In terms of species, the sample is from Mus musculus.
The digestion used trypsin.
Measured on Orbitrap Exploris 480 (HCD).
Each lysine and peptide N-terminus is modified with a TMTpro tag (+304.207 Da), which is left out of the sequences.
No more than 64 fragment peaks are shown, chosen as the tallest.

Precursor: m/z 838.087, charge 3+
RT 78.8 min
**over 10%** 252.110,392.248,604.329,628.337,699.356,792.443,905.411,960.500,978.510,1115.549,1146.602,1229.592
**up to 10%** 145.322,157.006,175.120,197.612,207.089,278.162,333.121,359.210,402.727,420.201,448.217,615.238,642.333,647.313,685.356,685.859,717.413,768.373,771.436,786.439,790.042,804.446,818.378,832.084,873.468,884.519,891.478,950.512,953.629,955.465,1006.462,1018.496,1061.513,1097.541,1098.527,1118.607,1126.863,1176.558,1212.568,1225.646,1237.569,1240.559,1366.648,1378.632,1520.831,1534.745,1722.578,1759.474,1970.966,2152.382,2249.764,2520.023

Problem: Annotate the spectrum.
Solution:
y1+ +R: 175.120
y4+ +GSE: 448.217
y6+ +AQ: 647.313
y8+ +GN: 818.378
y9+ +S: 905.411
y10+ +L: 1018.496
y11+ +P: 1115.549
y12+ +N: 1229.592
y13+ +H: 1366.648
y15+ +PA: 1534.745
b1+ +S: 392.248
b3+ +PD: 604.329
b4+ +L: 717.413
b5+ +S: 804.446
b6+ +S: 891.478
b7+ +S: 978.510
b9+ +PA: 1146.602
b10++ +H: 642.333
b11++ +N: 699.356
y11-H2O+: 1097.541
y11-NH3+: 1098.527
y12-NH3+: 1212.568
b5-H2O+: 786.439
b6-H2O+: 873.468
b7-H2O+: 960.500
a7+: 950.512
a9+: 1118.607
precursor-H2O+++: 832.084
int. HN: 252.110
int. PAHN: 420.201

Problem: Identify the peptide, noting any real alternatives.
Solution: SPDLSSSPAHNPLSGNAQGSER (confidence 0.99)

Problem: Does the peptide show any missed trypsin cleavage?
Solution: The peptide contains none.

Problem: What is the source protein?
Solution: Mitogen-activated protein kinase kinase kinase 13 (Map3k13, Q1HKZ5), residues 752 to 773.

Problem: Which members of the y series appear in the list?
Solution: y1, y4, y6, y8, y9, y10, y11, y12, y13 and y15.

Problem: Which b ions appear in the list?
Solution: b1, b3, b4, b5, b6, b7, b9, b10 and b11.